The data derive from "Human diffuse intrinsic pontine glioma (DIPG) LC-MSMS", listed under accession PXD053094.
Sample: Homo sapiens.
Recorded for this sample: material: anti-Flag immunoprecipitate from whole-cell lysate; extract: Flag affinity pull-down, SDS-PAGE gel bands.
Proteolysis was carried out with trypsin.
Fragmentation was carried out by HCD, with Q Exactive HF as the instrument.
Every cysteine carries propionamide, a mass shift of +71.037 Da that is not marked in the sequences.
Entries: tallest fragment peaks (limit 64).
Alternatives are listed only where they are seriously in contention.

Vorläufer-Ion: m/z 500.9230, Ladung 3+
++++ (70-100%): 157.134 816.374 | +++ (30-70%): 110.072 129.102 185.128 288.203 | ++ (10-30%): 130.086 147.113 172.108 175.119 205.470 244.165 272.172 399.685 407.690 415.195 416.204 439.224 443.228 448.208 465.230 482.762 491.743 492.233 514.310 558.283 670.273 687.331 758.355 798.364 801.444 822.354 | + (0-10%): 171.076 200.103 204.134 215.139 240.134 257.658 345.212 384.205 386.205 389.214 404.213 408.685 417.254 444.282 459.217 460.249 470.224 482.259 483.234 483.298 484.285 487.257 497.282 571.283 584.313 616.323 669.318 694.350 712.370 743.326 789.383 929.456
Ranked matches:
- RPSVGSQSNQAGQGK: 90%
Monoisotopic mass: 1499.7441 Da
Bond coverage: 7 of 14
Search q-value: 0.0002
Protein: Histone lysine demethylase PHF8 (PHF8, Q9UPP1)
Precursor neutral mass: 1499.747 Da
Residues the ladder does not order: R1-G5, S8-Q10, G12-Q13
Fragment matches: 129.10 is y1-H2O, 130.09 is y1-NH3, 147.11 is y1, 204.13 is y2, 389.21 is y4, 443.23 is y5-NH3, 459.22 is y9 2+, 460.25 is y5, 497.28 is b5, 571.28 is y6-NH3, 584.31 is b6, 669.32 is b14-NH3 2+, 694.35 is b7-H2O, 712.37 is b7, 789.38 is y8